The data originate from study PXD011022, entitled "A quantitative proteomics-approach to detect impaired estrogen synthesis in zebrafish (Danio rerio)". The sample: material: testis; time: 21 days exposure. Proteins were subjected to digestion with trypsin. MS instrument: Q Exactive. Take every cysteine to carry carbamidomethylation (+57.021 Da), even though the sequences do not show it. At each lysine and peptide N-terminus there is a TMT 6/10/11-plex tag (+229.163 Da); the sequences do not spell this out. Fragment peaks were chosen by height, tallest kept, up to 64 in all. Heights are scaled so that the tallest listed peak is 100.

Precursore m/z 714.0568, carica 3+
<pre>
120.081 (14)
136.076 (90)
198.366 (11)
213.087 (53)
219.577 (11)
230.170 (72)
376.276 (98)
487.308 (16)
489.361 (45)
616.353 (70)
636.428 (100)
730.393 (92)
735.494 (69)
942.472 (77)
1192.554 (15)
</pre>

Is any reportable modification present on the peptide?
No, nothing to report.

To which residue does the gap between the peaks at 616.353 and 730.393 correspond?
For a gap of 114.040, the match is asparagine (N), with residue mass 114.043.

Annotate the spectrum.
* 376.276 = y1 +K
* 489.361 = y2 +L
* 636.428 = y3 +F
* 735.494 = y4 +V
* 487.308 = b3 +GLS
* 616.353 = b4 +E
* 730.393 = b5 +N
* 942.472 = b7 +PD
* 1192.554 = b9 +YS
* 213.087 = PD internal
* 120.081 = imm F
* 136.076 = imm Y
* 230.170 = whole tag

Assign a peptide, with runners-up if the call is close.
GLSENPDYSNVVFLK
Confidence in the match: secure

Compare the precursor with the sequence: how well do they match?
Against the calculated m/z of 714.0612, the error is -6.2 ppm.

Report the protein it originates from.
Thioredoxin (txna, Q7ZUI4), residues 44 to 58.